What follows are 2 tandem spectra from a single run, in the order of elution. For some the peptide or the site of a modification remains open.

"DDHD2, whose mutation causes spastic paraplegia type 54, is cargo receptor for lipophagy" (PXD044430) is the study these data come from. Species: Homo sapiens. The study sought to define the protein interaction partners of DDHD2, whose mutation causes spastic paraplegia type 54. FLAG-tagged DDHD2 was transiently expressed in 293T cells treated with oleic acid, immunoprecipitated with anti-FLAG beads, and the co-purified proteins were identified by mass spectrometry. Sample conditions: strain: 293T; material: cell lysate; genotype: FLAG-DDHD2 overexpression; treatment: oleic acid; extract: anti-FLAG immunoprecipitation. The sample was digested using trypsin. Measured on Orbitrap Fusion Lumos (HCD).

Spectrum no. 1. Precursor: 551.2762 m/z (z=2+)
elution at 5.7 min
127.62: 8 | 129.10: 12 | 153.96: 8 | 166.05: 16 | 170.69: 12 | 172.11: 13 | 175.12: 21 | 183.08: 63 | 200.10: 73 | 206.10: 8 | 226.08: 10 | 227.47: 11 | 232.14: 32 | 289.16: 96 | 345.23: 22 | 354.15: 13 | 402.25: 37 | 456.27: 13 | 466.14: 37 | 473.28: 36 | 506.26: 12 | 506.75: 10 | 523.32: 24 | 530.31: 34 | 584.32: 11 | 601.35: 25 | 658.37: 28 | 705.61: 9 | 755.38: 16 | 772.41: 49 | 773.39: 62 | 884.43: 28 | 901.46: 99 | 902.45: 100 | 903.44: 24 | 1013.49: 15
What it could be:
1. EAERQQANR 25%
2. QALRDGDGNR 20%
More than one sequence is compatible with the scan.
Fragment matches (best match): y7 = 901.46, y2 = 289.16, b2-H2O = 183.08, y6 = 772.41, y7-NH3 = 884.43, y1 = 175.12, y6-NH3 = 755.38

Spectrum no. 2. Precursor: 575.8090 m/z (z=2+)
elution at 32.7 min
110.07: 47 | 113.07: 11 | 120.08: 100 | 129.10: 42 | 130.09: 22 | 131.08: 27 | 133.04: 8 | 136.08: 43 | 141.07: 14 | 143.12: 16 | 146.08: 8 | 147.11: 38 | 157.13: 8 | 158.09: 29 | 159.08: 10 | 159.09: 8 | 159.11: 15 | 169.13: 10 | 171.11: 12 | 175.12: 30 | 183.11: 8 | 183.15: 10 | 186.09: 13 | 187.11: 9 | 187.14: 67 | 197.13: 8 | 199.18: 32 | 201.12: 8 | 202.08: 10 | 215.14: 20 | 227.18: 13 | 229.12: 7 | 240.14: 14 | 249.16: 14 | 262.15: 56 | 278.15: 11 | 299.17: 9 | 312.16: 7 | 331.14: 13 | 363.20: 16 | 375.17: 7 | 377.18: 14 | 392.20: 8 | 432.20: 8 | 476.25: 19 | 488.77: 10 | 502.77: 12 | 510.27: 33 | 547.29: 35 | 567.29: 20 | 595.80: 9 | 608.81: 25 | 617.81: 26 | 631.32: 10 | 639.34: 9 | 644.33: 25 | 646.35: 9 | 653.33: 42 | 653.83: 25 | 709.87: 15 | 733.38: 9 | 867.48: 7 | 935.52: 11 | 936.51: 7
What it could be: none found